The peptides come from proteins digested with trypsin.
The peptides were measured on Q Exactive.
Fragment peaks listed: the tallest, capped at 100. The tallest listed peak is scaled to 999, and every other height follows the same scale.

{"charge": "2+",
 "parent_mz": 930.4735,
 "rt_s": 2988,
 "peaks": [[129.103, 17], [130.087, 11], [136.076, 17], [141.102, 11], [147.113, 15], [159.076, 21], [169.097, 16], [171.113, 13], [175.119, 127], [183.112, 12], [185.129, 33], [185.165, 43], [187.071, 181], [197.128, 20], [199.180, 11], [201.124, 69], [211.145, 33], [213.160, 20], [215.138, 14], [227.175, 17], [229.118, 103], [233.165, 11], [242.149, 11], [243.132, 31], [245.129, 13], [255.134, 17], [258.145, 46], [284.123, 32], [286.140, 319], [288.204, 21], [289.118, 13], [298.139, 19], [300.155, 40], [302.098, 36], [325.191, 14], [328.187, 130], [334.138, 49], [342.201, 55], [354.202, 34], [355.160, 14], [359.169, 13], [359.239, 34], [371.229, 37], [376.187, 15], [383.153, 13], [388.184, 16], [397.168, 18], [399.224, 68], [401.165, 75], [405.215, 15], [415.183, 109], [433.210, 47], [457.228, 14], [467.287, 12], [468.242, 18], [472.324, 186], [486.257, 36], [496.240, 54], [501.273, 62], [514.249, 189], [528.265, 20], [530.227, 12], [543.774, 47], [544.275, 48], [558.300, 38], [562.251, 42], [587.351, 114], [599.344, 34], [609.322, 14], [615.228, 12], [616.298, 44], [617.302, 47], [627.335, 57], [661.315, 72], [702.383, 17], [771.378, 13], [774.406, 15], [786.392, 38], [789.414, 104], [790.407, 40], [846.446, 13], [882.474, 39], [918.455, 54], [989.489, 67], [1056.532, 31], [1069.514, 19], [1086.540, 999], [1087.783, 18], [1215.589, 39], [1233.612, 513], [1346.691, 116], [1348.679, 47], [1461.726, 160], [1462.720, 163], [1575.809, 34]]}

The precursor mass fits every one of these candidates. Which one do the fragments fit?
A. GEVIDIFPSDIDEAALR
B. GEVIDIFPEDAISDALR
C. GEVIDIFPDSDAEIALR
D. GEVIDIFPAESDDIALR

Answer: D

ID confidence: almost certain
Interpreted peaks:
175.119  y1 +R
288.204  y2 +L
359.239  y3 +A
472.324  y4 +I
587.351  y5 +D
702.383  y6 +D
789.414  y7 +S
918.455  y8 +E
989.489  y9 +A
1086.540  y10 +P
543.774  y10(2+)
1233.612  y11 +F
617.302  y11(2+)
1346.691  y12 +I
1461.726  y13 +D
187.071  b2 +GE
286.140  b3 +V
399.224  b4 +I
514.249  b5 +D
627.335  b6 +I
774.406  b7 +F
1069.514  y10-17
1215.589  y11-18
496.240  b5-18
609.322  b6-18
159.076  a2
258.145  a3
371.229  a4
486.257  a5
599.344  a6
141.102  PA-28 internal
169.097  PA internal
185.129  IA internal
185.165  VI-28 internal
201.124  EV-28 internal
213.160  VI internal
229.118  EV internal
245.129  FP internal
298.139  PAE internal
300.155  DIA internal
328.187  VID internal
342.201  EVI internal
376.187  DIF internal
415.183  DDIA internal
457.228  EVID internal
615.228  PAESDD internal
544.275  y10(2+) isotope
1462.720  y13 isotope